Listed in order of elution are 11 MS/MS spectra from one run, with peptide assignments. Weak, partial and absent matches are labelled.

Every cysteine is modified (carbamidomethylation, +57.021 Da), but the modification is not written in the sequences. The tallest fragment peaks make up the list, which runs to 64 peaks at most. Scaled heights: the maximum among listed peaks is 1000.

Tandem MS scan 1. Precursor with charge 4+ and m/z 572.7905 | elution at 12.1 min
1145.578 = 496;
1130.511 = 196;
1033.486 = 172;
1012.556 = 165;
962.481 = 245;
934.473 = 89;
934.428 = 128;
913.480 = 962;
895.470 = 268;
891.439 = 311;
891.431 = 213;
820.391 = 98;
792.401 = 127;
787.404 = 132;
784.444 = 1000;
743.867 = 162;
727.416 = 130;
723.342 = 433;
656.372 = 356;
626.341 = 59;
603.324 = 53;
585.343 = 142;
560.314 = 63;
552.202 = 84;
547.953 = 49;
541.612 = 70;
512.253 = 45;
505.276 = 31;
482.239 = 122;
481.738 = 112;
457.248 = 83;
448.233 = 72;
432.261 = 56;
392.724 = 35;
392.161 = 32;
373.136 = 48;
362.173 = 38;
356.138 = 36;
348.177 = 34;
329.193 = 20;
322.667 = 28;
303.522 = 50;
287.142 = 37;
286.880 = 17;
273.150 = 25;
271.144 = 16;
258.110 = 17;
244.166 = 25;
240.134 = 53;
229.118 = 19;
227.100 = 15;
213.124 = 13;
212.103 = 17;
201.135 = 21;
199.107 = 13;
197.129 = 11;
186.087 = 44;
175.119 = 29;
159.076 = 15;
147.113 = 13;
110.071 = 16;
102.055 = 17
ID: GAGEPERGPGEPAAVEGAAGRPAGK (prob. 0.90)
Ions assigned:
102.06 imm E
147.11 y1
186.09 b3
212.10 int. GPG
229.12 int. VE
240.13 int. PAA
258.11 int. AGE
392.72 y9++
448.23 y10-H2O++
457.25 y10++
585.34 y6
626.34 y14++
656.37 y7
727.42 y8
784.44 y9
787.40 y18-H2O++
895.47 y10-H2O
913.48 y10
1012.56 y11

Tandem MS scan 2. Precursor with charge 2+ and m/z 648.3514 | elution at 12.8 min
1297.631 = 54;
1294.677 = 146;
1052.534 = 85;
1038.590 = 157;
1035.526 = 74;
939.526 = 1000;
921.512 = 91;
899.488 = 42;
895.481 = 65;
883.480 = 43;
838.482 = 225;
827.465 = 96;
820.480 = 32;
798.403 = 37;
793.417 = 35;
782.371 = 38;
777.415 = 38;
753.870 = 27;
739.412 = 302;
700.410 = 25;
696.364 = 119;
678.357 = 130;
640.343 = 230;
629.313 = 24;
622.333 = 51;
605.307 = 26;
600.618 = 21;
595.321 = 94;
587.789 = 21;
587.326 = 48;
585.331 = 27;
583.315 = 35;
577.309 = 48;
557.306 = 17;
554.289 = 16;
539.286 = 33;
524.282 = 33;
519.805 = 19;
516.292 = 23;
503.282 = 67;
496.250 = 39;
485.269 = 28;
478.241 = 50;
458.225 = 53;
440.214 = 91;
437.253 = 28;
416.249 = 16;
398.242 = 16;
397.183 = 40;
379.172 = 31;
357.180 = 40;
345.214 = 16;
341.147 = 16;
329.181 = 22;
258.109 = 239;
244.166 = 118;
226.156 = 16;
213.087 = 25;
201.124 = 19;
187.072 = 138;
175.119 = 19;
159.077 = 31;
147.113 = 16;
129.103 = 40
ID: DAAVTVVHSATPK (prob. 0.99)
Ions assigned:
129.10 y1-H2O
147.11 y1
159.08 a2
187.07 b2
201.12 int. VT
226.16 y2-H2O
244.17 y2
258.11 b3
329.18 a4
345.21 y3
357.18 b4
397.18 int. HSAT
398.24 y4-H2O
416.25 y4
437.25 int. TVVH
440.21 b5-H2O
458.23 b5
485.27 y5-H2O
503.28 y5
519.81 y10++
539.29 b6-H2O
622.33 y6-H2O
640.34 y6
739.41 y7
793.42 b8
820.48 y8-H2O
838.48 y8
921.51 y9-H2O
939.53 y9
1038.59 y10
1052.53 b11

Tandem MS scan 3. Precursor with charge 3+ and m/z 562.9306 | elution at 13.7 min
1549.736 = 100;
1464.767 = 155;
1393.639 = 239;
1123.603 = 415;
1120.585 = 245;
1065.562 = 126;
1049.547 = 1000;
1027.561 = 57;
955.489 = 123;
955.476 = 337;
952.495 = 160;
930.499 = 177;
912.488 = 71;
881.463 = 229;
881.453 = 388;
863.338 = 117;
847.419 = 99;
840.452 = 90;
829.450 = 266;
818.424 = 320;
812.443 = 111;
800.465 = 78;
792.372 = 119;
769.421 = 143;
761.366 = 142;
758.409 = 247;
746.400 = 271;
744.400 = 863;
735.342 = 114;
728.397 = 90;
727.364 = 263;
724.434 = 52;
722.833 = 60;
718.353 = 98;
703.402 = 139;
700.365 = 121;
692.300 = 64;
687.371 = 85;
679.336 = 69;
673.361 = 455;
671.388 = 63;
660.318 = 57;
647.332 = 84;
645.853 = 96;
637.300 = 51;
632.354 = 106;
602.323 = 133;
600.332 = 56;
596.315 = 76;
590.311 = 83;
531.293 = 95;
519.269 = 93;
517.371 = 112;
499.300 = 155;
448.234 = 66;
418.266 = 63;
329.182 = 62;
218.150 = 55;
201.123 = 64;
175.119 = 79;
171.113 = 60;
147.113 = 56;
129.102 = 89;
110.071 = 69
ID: SNECQLHDAVDVTAK (prob. 0.90)
Ions assigned:
110.07 imm H
129.10 y1-H2O
147.11 y1
201.12 y2-NH3
218.15 y2
418.27 y4
590.31 y11-NH3++
632.35 y6
703.40 y7
818.42 y8
955.49 y9

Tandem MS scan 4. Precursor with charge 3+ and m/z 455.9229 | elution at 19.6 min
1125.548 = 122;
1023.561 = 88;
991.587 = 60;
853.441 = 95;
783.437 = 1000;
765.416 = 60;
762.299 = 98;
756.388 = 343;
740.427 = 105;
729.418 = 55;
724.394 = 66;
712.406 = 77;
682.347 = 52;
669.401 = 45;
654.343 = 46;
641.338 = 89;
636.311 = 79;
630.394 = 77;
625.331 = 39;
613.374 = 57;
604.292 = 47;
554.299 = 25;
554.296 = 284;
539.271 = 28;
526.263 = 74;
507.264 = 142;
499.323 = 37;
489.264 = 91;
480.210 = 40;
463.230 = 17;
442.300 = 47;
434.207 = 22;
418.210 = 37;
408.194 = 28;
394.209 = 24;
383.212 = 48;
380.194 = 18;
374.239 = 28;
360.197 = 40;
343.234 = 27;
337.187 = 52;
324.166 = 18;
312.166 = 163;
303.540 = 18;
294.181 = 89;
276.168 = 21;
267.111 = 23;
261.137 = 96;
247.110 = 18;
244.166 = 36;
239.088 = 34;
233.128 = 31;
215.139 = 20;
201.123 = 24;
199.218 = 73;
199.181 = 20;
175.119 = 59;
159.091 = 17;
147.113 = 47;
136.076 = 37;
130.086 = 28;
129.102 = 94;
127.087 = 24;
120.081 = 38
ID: KLTVGNQAPYFK (prob. 0.99)
Ions assigned:
120.08 imm F
129.10 y1-H2O
130.09 y1-NH3
136.08 imm Y
147.11 y1
276.17 y2-H2O
294.18 y2
343.23 b3
442.30 b4
499.32 b5
554.30 y4
625.33 y5
724.39 b7-NH3

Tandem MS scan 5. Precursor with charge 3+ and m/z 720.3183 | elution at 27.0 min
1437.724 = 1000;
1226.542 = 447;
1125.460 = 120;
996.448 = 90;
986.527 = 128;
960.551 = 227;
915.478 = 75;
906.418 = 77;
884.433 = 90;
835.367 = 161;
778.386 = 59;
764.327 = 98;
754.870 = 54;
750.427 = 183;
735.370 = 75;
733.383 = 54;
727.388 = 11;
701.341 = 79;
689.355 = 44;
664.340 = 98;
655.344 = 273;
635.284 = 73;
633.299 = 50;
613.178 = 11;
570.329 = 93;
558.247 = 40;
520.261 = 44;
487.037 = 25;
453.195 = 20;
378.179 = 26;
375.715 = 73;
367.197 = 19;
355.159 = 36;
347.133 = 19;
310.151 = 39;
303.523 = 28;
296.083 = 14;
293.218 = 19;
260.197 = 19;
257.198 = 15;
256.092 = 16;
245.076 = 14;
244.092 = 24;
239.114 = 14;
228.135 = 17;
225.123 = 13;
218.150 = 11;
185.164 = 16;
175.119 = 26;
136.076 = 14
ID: THAPMLTDEEQAAEDAACAK (prob. 0.90)
Ions assigned:
218.15 y2
239.11 b2
310.15 b3
378.18 y3
520.26 y5
635.28 y6
764.33 y7
835.37 y8
996.45 b9

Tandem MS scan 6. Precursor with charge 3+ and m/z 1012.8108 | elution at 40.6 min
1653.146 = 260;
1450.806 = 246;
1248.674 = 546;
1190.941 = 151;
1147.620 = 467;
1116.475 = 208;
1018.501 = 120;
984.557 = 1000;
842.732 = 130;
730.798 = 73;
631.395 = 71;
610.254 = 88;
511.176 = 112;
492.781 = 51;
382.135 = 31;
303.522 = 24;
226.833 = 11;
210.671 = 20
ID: [+42.0106]-SDHEVETFESADAGASLTYPQQAGTVRK (prob. 0.90)
Ions assigned:
382.14 b3
492.78 y9++
511.18 b4
610.25 b5
631.40 y6
730.80 b13++
984.56 y9
1147.62 y10
1248.67 y11

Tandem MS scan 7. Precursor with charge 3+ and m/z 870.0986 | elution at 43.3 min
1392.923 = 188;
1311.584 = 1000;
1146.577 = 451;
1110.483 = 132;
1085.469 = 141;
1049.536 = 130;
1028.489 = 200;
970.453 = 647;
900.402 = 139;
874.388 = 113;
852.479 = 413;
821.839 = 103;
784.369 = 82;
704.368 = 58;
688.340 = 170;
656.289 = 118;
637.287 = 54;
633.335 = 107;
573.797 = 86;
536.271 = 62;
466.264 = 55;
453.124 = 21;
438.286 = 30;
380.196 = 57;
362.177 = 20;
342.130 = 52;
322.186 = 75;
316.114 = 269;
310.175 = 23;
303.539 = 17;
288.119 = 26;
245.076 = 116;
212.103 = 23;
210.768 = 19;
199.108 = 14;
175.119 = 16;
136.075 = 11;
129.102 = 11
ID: EIHPNLPTFPSNDPSSNKPVDFR (prob. 0.90)
Ions assigned:
175.12 y1
322.19 y2
362.18 b3-H2O
380.20 b3
573.80 b10++
633.34 y5
688.34 y12++
704.37 b6
1028.49 b19-NH3++
1049.54 b9
1146.58 b10

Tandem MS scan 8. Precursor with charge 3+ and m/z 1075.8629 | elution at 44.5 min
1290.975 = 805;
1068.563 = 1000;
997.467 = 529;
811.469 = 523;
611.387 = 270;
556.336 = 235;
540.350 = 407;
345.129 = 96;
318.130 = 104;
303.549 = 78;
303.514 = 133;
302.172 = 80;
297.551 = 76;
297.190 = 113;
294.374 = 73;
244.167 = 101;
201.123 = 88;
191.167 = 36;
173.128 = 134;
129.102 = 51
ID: TVTESGPELITSLGGDSGAGEAGAGAEAEAPAKPK (prob. 0.60)
Ions assigned:
129.10 y1-H2O
173.13 a2
201.12 b2
244.17 y2
297.19 int. PAK
302.17 b3
318.13 int. TES
540.35 y5
611.39 y6
811.47 y8
997.47 y23-NH3++
1068.56 y11

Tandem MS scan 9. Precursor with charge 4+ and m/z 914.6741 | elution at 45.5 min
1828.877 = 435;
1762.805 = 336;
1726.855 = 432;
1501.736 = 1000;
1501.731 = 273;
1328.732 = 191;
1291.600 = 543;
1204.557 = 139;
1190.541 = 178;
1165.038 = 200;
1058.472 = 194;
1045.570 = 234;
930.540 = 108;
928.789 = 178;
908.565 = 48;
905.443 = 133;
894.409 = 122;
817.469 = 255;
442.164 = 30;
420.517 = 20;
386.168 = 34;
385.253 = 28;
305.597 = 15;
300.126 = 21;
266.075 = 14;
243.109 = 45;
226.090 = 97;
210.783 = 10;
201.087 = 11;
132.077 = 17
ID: NQGASDEAVAEALADKEDDPQPLTEEELEEREK (prob. 0.90)
Ions assigned:
201.09 int. EA
243.11 b2
300.13 b3
928.79 y24+++
1165.04 y19++
1190.54 y9
1291.60 y10
1501.74 y12
1726.86 y14
1762.81 y32-NH3++

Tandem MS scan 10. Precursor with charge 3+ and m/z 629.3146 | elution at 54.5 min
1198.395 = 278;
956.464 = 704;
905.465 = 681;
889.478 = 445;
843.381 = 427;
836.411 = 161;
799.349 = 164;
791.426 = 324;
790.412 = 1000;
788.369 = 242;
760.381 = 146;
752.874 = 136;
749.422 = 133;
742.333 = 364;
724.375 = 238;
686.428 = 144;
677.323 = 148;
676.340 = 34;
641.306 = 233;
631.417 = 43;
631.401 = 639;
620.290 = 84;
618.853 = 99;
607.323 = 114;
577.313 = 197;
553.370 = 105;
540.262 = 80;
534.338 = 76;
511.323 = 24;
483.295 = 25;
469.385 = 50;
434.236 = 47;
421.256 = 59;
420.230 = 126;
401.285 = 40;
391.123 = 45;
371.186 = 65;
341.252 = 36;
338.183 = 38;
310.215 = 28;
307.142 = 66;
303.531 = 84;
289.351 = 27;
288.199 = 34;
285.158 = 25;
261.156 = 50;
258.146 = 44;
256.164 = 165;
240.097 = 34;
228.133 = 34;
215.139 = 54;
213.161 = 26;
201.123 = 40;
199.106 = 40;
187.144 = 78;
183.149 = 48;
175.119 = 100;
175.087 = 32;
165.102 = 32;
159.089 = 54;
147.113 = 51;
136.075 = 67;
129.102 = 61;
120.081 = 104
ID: TLYM[+15.9949]SAGQINCPIVFR (prob. 0.90)
Ions assigned:
120.08 imm F
136.08 imm Y
175.12 y1
187.14 a2
215.14 b2
310.22 int. PIV
421.26 y3
534.34 y4
631.40 y5
791.43 y6
836.41 y14++
905.47 y7

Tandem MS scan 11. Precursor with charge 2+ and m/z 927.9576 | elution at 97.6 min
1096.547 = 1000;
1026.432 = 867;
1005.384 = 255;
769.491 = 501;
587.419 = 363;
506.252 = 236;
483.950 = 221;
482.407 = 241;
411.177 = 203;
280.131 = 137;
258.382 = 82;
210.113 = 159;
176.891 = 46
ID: [-17.0265]-QAPMPMSPLESLASSAVR (prob. 0.60)
Ions assigned:
280.13 b3
411.18 b4

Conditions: The sample analysed here came from Chlamydomonas reinhardtii. Cells disrupted with glass beads; membrane-enriched pellet solubilized in SDS/Laemmli, stacked in NuPAGE gel, in-gel trypsin digestion; nanoLC-MS/MS on a C18 column with 120-min gradient, Q Exactive HF, label-free. Experimental condition: material: cells, membrane-enriched pellet; treatment: control (UV-B blocked); time: 16 h; medium: High Salt Medium. Digestion was done with trypsin. The experiment used Q Exactive HF as its mass spectrometer.